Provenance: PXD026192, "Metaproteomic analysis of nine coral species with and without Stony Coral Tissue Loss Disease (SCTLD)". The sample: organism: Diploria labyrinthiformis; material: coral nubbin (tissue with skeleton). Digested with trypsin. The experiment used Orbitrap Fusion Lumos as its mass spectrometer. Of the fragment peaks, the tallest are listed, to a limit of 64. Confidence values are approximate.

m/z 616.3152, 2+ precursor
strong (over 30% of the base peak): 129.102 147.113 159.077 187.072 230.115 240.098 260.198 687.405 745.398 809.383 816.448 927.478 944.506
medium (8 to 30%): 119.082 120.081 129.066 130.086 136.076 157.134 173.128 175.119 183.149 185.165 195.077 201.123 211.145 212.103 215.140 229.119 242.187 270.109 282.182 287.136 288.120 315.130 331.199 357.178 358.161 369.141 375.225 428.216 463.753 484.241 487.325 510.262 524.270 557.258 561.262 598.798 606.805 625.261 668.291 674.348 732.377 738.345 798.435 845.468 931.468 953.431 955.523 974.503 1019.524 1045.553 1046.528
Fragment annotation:
  147.113 y1
  260.198 y2
  487.325 y4
  687.405 y6
  816.448 y7
  944.506 y8
  1045.553 y9
  187.072 b2
  288.120 b3
  129.102 y1-H2O
  130.086 y1-NH3
  242.187 y2-H2O
  798.435 y7-H2O
  927.478 y8-NH3
  463.753 y8-H2O^2
  270.109 b3-H2O
  159.077 a2
  212.103 int(TQ-H2O)
  230.115 int(TQ)
  315.130 int(AEN)
  357.178 int(ENL)
  428.216 int(AENL)
Plausible peptides: {"N[+0.9840]ATQEAENLIK": "fairly high, 95%"}
Modifications: deamidation on N1
Share of listed intensity explained: 51%
Cleavages seen: 7 of 10
Neutral mass: 1230.616 Da